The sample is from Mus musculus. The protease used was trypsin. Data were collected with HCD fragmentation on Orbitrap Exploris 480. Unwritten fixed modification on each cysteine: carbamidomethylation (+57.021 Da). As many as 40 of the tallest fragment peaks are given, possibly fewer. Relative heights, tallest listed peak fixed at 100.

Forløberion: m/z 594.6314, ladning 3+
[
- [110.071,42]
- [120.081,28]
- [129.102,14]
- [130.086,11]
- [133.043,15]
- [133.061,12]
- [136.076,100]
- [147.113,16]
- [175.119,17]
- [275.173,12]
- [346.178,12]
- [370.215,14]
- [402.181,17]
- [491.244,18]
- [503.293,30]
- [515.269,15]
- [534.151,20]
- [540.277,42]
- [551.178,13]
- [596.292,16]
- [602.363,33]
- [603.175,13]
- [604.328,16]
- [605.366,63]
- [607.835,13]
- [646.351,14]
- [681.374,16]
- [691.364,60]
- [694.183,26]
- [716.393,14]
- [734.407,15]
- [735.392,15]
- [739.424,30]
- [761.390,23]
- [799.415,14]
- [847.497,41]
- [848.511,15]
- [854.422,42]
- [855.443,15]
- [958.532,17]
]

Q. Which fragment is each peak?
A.
Imm-Y	136.076
Imm-H	110.071
y14+++	540.277
y6	602.363
y7	739.424
y5	503.293
Imm-F	120.081
y13++	761.390
y1	175.119
y12++	681.374
Imm-C(cam)	133.043
y7++	370.215
y11++	607.835

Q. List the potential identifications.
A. YPCFFNTLHVGGTIR
P(correct): 0.99
Other candidates: -
Apparently also in the isolation window: DCEECIQLEPTFIK (3+), giving y1 147.113, b4 534.151, y5 605.366, b5 694.183, y6 734.407, y7 847.497